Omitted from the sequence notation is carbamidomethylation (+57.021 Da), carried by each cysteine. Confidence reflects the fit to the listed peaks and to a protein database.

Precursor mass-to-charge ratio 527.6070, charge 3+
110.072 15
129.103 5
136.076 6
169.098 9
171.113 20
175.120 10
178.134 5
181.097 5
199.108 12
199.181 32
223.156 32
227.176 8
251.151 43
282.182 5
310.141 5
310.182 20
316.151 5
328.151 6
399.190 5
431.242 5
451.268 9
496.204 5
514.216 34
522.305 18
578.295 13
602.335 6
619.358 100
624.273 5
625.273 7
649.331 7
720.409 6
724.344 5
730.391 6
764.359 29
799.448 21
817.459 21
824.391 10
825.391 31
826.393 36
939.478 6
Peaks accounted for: 110.072 Imm-H, 136.076 Imm-Y, 169.098 internal PA, 171.113 internal PT-CO, 175.120 y1, 181.097 internal PT-H2O, 199.108 internal PT, 223.156 a2, 251.151 b2, 282.182 internal PAL, 310.141 internal PTE-H2O, 310.182 y5^2+, 328.151 internal PTE, 399.190 internal PTEA, 431.242 b4-H2O, 451.268 y3, 514.216 internal PTEAD, 522.305 y4, 578.295 b5, 602.335 y5-NH3, 619.358 y5, 649.331 b6, 720.409 y6, 764.359 b7, 799.448 y7-H2O, 817.459 y7
Rank 1: HLPTEADPTPALYR [0.99]
Formula: C71H109N19O22
Explained intensity: 74%
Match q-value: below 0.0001
Source protein: 60S ribosomal protein L20 (FUG_LOCUS289746, A0A2H3FUM8)
Residues: 15-28
Protein's organism: Gibberella zeae
Order not shown by the fragments: H1-L2, P3-E5, L12-Y13

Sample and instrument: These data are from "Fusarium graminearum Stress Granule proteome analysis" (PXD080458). The sample originates from Fusarium graminearum. Experimental condition: extract: stress granule-enriched fraction. Digestion enzyme: trypsin. Recorded on Q Exactive.